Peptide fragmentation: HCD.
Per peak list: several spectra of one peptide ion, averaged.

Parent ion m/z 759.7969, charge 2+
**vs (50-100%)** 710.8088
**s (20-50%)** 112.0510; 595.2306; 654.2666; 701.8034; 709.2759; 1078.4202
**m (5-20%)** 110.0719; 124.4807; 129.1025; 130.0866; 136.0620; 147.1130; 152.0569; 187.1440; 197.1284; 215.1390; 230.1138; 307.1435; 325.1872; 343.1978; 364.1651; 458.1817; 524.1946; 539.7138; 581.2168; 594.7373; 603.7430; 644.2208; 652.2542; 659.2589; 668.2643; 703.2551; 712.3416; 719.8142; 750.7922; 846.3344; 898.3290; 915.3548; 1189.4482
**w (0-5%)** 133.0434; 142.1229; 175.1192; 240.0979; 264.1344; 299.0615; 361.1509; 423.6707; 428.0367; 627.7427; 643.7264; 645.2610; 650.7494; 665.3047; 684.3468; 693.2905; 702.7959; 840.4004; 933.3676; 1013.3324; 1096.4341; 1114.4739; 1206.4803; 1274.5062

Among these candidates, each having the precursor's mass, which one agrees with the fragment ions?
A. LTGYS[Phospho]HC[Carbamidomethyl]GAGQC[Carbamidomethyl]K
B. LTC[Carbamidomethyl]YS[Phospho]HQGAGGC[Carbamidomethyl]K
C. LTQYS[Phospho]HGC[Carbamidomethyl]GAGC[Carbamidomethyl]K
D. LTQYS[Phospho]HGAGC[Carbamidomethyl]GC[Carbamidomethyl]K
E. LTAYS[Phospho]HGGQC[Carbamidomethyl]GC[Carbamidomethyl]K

D. Matched b and y ions by option: 4 for A, 5 for B, 11 for C, 13 for D and 8 for E.

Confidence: 99%
Annotated peaks: y1 147.1130, y2 307.1435, y3 364.1651, y4 524.1946, y5 581.2168, y6 652.2542, y7 709.2759, y8 846.3344, y8 2+ 423.6707, y9 1013.3324, y12 2+ 703.2551, b2 215.1390, b3 343.1978, y1-H2O 129.1025, y1-NH3 130.0866, y9-H3PO4 915.3548, y9-H3PO4 2+ 458.1817, y10-H3PO4 1078.4202, y10-H3PO4 2+ 539.7138, y11-H3PO4 1206.4803, y11-H3PO4 2+ 603.7430, y11-H2O 2+ 643.7264, y11-NH3 2+ 644.2208, y12-H3PO4 2+ 654.2666, b2-H2O 197.1284, b3-H2O 325.1872, b6-H3PO4 712.3416, b8-H3PO4 840.4004, b11-H3PO4 1114.4739, b12-H3PO4 1274.5062, a2 187.1440, precursor-H3PO4 2+ 710.8088, precursor-H2O 2+ 750.7922, int(TQ) 230.1138, Imm-H 110.0719, Imm-C(cam) 133.0434